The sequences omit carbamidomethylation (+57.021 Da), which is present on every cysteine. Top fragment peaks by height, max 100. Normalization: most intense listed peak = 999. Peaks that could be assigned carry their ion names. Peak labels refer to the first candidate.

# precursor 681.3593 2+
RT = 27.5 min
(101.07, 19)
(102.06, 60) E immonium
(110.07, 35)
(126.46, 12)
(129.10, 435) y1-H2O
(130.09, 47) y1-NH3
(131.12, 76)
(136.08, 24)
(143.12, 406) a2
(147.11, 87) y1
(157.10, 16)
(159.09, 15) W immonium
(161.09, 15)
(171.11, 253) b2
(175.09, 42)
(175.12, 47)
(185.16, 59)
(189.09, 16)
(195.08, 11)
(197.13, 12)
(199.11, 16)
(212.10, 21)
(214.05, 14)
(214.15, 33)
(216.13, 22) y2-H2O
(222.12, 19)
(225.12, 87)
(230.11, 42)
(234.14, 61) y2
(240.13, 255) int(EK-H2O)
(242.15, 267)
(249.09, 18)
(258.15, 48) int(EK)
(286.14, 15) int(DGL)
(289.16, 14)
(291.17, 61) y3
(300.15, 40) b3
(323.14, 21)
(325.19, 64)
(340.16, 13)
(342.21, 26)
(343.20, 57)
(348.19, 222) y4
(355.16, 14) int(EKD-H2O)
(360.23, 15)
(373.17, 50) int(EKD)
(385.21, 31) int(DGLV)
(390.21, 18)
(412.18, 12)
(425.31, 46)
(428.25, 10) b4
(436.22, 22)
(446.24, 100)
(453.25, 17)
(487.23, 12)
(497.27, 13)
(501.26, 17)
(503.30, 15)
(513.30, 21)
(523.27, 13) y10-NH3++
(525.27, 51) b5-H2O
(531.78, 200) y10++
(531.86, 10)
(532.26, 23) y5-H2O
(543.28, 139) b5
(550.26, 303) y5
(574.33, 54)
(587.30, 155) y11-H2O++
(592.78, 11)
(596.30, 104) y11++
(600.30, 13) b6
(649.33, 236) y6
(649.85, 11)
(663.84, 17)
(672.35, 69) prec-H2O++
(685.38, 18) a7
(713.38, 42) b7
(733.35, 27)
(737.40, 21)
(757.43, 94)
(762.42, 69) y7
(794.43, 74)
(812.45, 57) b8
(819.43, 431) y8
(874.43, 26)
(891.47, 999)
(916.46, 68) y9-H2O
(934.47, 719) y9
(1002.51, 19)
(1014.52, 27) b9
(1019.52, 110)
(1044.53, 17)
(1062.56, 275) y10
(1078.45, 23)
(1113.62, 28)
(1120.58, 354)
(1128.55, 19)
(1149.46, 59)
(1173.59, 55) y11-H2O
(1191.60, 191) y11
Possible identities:
- GIEKDGLVW(ox)GGSK	0.90
Molecular formula: C60H96N16O20
Monoisotopic mass: 1360.6987 Da
Backbone bonds with an ion: 11 of 12
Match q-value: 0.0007
Taxon: Sordaria macrospora
Order taken from the database: G1-I2

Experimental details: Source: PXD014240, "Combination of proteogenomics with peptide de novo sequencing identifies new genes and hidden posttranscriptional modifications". Sample: Sordaria macrospora. Recorded for this sample: strain: R19027 (wild type); genotype: wild type; genome: PRJNA391581; material: mycelium; time: 7 days; medium: BMM liquid medium; method: trypsin digestion, pH 8. For digestion, trypsin was used.